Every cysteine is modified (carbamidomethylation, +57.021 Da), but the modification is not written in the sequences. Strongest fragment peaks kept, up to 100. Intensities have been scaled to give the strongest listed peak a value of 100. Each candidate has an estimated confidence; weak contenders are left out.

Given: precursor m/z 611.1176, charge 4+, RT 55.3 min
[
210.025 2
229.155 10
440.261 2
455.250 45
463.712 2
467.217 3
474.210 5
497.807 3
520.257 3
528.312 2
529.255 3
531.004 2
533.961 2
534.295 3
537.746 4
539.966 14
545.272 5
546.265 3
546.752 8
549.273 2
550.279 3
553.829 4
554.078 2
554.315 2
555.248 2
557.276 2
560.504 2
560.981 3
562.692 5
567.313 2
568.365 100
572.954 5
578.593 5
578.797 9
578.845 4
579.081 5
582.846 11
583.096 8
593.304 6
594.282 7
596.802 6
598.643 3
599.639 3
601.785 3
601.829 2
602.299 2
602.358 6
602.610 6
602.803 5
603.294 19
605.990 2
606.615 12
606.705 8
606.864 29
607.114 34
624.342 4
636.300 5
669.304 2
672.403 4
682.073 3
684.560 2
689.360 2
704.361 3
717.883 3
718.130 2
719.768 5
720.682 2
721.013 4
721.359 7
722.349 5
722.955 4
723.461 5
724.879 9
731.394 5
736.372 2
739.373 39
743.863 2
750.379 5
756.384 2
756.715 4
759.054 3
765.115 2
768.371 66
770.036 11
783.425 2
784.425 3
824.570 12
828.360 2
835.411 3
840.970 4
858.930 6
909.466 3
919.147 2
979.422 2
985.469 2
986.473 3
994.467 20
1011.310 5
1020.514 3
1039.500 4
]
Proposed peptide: QRLPEDLQPRLRDKLVPRVL
Match confidence: good
Modifications: none
Elemental formula: C108H189N35O29
Calculated mass: 2440.4390 Da
Explained intensity: 38%
Residues whose order the peaks leave open: Q1-R2, P4-E5, L7-D13, K14-L20
Peak identities:
- y(7), 824.570
- y(14)+++, 568.365
- y(15)+++, 606.705
- y(17)+++, 682.073
- y(18)+++, 719.768
- b(5), 624.342
- b(6), 739.373
- b(13)+++, 539.966
- y(12)-NH3++, 722.955
- b(6)-H2O, 721.359
- b(6)-NH3, 722.349
- prec-H2O++++, 606.615
- prec-NH3++++, 606.864
- prec-NH3++++ isotope, 607.114
- y(12)-NH3++ isotope, 723.461

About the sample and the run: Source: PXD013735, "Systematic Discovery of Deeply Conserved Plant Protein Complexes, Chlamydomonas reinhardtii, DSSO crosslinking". The sample comes from Chlamydomonas reinhardtii. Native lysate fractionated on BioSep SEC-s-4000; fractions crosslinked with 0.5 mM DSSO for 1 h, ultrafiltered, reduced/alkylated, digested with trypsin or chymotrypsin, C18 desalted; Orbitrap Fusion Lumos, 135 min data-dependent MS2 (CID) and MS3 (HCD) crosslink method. Protein digestion was performed with chymotrypsin. The instrument was Orbitrap Fusion Lumos, and the fragmentation method was CID.